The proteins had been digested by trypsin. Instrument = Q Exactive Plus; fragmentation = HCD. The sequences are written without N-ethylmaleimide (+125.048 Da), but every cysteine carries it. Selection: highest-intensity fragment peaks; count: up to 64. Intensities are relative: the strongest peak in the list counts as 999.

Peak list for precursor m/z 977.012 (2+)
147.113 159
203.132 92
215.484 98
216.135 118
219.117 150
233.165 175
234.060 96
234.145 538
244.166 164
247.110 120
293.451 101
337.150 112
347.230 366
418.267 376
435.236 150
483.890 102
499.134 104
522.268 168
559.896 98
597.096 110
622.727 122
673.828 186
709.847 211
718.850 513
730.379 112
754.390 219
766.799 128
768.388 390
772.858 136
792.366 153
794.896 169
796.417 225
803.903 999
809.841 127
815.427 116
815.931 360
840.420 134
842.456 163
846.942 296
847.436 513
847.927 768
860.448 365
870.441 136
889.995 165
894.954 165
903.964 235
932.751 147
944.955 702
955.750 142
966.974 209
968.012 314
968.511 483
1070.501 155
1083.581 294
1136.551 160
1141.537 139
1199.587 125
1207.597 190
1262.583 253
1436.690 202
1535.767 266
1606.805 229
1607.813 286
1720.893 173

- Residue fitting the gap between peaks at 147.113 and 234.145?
  They sit 87.032 apart, and that matches serine (S) (residue mass 87.032).

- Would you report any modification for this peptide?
  None to report.

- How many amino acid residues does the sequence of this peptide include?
  18 amino acid residues.

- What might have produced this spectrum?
  FLTGLSNHHEATQVAISK (99%)

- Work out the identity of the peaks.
  y1: 147.113
y2: 234.145
y3: 347.230
y4: 418.267
y10: 1083.581
y15(2+): 796.417
y16(2+): 846.942
b8: 870.441
b10: 1136.551
b11: 1207.597
b13: 1436.690
b13(2+): 718.850
b14: 1535.767
b14(2+): 768.388
b15: 1606.805
b15(2+): 803.903
b16(2+): 860.448
b17(2+): 903.964
y2-18: 216.135
b13-18(2+): 709.847
b15-18(2+): 794.896
b17-18(2+): 894.954
a2: 233.165
a8: 842.456
precursor-18(2+): 968.012
precursor-17(2+): 968.511
b15 isotope: 1607.813

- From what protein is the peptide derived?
  Protein purity of essence (poe, Q9VLT5), residues 4853 to 4870.

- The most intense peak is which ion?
  Ion b15(2+) is the peak at m/z 803.903: the first 15 residues (FLTGLSNHHEATQVA), charge 2+.

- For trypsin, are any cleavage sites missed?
  There are none.

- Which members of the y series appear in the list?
  y1, y2, y3, y4, y10, y15 and y16.